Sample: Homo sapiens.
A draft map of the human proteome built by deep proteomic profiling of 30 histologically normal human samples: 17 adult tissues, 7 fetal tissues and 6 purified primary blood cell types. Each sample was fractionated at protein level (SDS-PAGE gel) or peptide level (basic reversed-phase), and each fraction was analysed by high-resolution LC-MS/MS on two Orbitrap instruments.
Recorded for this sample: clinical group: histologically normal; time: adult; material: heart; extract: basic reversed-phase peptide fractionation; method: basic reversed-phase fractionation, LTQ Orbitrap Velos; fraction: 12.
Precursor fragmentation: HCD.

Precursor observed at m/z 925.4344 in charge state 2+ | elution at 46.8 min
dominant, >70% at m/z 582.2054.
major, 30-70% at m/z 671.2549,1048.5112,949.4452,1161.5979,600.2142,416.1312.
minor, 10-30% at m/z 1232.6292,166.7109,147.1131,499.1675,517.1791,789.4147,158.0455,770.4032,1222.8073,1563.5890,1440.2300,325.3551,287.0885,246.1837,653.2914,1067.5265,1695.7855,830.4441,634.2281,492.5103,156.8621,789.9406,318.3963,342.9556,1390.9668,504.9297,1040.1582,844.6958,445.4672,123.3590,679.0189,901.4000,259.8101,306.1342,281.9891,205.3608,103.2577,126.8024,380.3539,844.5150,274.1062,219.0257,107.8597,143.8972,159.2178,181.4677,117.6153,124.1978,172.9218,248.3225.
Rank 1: (+42.01)-DEETTALVC(+57.02)DNGSGLVK
Conf.: 99%
Mods: acetylation on the N-terminus and carbamidomethylation on C9
Chemical formula: C75H124N20O32S
Precursor mass error: +7.1 ppm
Share of listed intensity explained: 40%
Protein match: Actin, alpha cardiac muscle 1 (ACTC1, P68032)
Position in protein: 4-20
Observed mass: 1848.854 Da
Order not shown by the fragments: D10-L15
Annotation: 147.1131 y_1, 158.0455 b_1, 246.1837 y_2, 287.0885 b_2, 416.1312 b_3, 499.1675 b_4-H2O, 517.1791 b_4, 600.2142 b_5-H2O, 671.2549 b_6-H2O, 789.4147 y_8, 949.4452 y_9, 1048.5112 y_10, 1161.5979 y_11, 1232.6292 y_12